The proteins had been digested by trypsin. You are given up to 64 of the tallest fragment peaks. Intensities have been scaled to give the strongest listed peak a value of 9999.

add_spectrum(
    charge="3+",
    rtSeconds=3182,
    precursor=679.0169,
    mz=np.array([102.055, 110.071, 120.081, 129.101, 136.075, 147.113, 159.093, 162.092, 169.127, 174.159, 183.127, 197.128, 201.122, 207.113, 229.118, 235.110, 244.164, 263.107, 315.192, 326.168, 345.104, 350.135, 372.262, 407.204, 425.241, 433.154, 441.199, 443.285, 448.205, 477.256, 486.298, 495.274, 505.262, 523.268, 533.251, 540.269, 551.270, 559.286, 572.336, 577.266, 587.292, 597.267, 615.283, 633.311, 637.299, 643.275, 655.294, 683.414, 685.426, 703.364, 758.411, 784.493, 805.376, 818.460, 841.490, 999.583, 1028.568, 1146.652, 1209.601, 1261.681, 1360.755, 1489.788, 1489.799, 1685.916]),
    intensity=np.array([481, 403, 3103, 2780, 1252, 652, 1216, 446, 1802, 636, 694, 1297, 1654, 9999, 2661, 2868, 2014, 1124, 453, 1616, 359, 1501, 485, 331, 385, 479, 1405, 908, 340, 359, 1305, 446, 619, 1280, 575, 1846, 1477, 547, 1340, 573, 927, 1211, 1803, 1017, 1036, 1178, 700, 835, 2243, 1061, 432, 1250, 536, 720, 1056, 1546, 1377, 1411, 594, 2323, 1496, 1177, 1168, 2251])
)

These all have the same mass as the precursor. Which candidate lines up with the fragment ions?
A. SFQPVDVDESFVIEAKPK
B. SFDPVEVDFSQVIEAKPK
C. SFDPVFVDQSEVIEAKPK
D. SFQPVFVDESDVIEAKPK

The answer is SFDPVEVDFSQVIEAKPK, option B.

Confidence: confident
Ions assigned: 102.055 imm(E), 120.081 imm(F), 129.101 y1-H2O, 147.113 y1, 197.128 internal PV, 201.122 internal VE-CO, 207.113 a2, 229.118 internal VE, 235.110 b2, 244.164 y2, 326.168 internal PVE, 350.135 b3, 372.262 y3, 425.241 internal PVEV, 441.199 internal DPVE, 540.269 internal PVEVD, 572.336 y5, 685.426 y6, 784.493 y7, 999.583 y9, 1146.652 y10, 1261.681 y11, 1360.755 y12, 1489.788 y13, 1685.916 y15